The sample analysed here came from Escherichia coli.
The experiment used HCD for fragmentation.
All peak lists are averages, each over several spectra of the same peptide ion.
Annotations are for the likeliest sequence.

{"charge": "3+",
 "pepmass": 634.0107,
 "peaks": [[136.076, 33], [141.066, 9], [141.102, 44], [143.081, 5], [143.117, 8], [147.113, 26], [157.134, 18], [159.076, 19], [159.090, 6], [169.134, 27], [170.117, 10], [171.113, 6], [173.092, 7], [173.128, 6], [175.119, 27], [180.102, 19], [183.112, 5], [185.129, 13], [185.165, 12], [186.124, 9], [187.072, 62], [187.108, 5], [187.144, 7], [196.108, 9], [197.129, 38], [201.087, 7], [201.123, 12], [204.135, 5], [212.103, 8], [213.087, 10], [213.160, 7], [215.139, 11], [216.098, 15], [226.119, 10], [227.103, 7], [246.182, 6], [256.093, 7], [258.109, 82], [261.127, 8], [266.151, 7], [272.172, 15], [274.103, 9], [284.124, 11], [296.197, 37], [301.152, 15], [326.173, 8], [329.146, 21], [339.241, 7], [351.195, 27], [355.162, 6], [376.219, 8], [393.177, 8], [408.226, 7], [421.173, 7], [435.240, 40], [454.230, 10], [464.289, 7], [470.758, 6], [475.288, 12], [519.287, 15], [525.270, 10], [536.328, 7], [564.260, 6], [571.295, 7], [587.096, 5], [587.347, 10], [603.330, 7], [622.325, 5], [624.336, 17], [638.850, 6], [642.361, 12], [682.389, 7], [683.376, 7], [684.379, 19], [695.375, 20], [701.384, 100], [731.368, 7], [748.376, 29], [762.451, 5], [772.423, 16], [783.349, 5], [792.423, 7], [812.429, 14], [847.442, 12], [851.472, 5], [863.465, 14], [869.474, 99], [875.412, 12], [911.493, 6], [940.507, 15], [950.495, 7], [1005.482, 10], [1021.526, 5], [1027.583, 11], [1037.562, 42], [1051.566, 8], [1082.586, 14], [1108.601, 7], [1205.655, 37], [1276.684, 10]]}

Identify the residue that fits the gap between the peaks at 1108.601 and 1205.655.
The interval measures 97.054 and matches proline (P), residue mass 97.053.

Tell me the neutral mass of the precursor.
Take the m/z, subtract 1.00728, multiply what remains by 3, and you get 1899.010 Da.

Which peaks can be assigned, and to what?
[(147.11, "y1"), (376.22, "y3"), (475.29, "y4"), (701.38, "y6"), (351.20, "y6(2+)"), (772.42, "y7"), (869.47, "y8"), (435.24, "y8(2+)"), (940.51, "y9"), (470.76, "y9(2+)"), (1037.56, "y10"), (519.29, "y10(2+)"), (1108.60, "y11"), (1205.66, "y12"), (603.33, "y12(2+)"), (1276.68, "y13"), (638.85, "y13(2+)"), (187.07, "b2"), (258.11, "b3"), (329.15, "b4"), (525.27, "b6"), (624.34, "b7"), (695.38, "b8"), (792.42, "b9"), (863.47, "b10"), (180.10, "y3-17(2+)"), (683.38, "y6-18"), (159.08, "a2"), (301.15, "a4"), (143.08, "AA internal"), (143.12, "VA-28 internal"), (169.13, "PV-28 internal"), (171.11, "VA internal"), (173.09, "EA-28 internal"), (197.13, "PV internal"), (201.09, "EA internal"), (227.10, "PE internal"), (266.15, "PAP internal"), (296.20, "PVV internal"), (326.17, "PEV internal"), (454.23, "PEVQ internal"), (464.29, "PVVAP internal"), (622.33, "PAPEVQ internal")]

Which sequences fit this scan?
GEAAPVVAPAPAPAPEVQTK (0.99)

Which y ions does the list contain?
y1, y3, y4, y6, y7, y8, y9, y10, y11, y12 and y13.

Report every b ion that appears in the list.
b2, b3, b4, b6, b7, b8, b9 and b10.

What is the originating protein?
Outer membrane protein A (ompA, P0A910), residues 194 to 213.